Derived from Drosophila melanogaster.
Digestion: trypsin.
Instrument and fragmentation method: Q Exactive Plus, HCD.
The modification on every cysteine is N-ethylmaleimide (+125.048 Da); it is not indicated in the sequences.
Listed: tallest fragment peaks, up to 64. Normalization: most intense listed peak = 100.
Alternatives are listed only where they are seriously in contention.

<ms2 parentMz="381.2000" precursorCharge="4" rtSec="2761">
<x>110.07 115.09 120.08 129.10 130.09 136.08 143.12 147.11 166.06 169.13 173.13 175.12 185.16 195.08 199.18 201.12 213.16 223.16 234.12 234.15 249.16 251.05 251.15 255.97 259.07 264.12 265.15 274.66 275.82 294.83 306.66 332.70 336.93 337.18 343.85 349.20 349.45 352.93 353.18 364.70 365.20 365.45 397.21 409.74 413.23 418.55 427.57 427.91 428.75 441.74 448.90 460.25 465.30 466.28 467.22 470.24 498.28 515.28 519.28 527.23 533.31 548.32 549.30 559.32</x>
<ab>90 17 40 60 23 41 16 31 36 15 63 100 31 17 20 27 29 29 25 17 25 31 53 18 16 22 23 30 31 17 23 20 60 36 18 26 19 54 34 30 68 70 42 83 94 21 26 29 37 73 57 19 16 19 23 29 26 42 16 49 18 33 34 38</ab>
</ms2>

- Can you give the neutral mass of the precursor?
  The m/z less the proton mass (1.00728), all multiplied by 4, is 1520.771 Da.

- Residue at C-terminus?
  R, that is, arginine.

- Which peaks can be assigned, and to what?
  175.12: y1 | 364.70: y5++ | 413.23: y6++ | 275.82: y6+++ | 441.74: y7++ | 294.83: y7+++ | 498.28: y8++ | 470.24: y11+++ | 352.93: y11++++ | 251.15: b2 | 527.23: b4 | 264.12: b4++ | 332.70: y5-CH4SO++ | 409.74: y7-CH4SO++ | 466.28: y8-CH4SO++ | 223.16: a2 | 365.20: precursor-CH4SO++++ | 110.07: imm. H | 353.18: y11++++ M+1 | 365.45: precursor-CH4SO++++ M+1

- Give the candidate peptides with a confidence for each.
  LHEM[+15.9949]LGPHM[+15.9949]LRR
Confidence in the match: 0.99